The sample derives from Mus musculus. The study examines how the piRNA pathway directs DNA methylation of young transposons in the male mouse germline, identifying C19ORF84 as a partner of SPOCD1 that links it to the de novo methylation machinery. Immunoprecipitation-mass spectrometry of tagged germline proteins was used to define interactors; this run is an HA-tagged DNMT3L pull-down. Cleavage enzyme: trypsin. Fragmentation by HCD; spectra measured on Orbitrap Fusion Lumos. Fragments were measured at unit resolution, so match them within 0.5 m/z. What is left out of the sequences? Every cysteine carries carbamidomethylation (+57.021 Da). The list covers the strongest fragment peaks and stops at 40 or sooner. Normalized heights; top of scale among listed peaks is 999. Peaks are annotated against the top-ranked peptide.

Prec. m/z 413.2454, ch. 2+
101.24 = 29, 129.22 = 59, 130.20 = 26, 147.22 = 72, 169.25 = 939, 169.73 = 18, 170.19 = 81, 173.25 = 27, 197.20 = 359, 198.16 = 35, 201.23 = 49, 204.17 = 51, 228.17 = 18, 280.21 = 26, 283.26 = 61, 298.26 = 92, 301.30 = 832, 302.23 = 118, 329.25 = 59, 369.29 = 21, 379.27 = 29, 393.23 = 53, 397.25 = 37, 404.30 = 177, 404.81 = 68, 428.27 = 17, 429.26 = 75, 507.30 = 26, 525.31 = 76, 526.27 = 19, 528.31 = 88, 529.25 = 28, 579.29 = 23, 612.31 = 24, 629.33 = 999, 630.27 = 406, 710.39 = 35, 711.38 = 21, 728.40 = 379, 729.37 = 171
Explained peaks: 147.22 [y1+ +K]; 204.17 [y2+ +G]; 301.30 [y3+ +P]; 429.26 [y4+ +Q]; 528.31 [y5+ +V]; 629.33 [y6+ +T]; 728.40 [y7+ +V]; 197.20 [b2+ +PV]; 298.26 [b3+ +T]; 397.25 [b4+ +V]; 525.31 [b5+ +Q]; 129.22 [y1-H2O+]; 283.26 [y3-H2O+]; 612.31 [y6-NH3+]; 710.39 [y7-H2O+]; 280.21 [b3-H2O+]; 379.27 [b4-H2O+]; 507.30 [b5-H2O+]; 169.25 [a2+]; 369.29 [a4+]; 404.30 [parent-H2O++]; 526.27 [b5+ iso1]; 529.25 [y5+ iso1]; 630.27 [y6+ iso1]; 729.37 [y7+ iso1]
Best candidate: PVTVQPGK
ID confidence: secure, 99%
Elemental formula: C37H64N10O11
Precursor mass error: +0.8 ppm
Explained intensity: 89%
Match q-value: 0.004
Peptide ends: one end was not made by the enzyme
Order not shown by the fragments: none